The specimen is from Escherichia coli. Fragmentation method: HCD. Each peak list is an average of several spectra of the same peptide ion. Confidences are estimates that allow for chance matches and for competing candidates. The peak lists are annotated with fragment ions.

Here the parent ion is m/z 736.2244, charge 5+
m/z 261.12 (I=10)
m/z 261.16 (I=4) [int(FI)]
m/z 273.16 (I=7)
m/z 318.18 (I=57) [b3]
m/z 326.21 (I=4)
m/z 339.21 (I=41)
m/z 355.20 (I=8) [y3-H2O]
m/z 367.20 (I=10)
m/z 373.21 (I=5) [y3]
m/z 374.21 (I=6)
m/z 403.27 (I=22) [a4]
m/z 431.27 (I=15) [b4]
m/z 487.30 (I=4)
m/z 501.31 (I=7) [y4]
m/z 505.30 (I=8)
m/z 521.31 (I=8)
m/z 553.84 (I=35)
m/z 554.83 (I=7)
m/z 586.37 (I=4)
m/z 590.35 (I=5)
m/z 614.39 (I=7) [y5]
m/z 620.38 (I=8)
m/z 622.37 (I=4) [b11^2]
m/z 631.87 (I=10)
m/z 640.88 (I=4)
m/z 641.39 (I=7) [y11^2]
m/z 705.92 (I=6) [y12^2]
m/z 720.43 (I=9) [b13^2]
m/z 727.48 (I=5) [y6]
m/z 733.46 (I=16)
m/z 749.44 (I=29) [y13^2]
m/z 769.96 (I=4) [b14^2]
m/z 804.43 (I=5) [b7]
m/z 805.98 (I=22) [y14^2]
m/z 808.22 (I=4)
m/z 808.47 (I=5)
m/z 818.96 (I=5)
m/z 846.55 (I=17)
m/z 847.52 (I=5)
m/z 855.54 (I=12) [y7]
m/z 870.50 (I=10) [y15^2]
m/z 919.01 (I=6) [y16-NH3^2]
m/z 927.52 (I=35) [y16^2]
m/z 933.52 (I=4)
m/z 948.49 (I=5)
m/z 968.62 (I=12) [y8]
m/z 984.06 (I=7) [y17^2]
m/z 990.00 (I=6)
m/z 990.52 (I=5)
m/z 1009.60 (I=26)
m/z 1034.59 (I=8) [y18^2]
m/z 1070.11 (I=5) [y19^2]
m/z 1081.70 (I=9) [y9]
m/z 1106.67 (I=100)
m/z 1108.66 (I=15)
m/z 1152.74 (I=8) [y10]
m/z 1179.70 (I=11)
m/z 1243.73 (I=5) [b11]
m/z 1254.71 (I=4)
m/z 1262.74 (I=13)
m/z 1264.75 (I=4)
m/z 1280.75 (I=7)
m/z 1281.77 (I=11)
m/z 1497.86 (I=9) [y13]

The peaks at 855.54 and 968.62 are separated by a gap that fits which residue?
The distance between the peaks is 113.08, which fits the residue mass of leucine or isoleucine (L/I), 113.08.

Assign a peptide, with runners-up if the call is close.
FGLIPEFIGRLPVVATLNELSEEALIQILKEPK
Confidence in the match: 99%
Runners-up: none

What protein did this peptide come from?
ATP-dependent Clp protease ATP-binding subunit ClpX (clpX, P0A6H1), residues 298 to 330.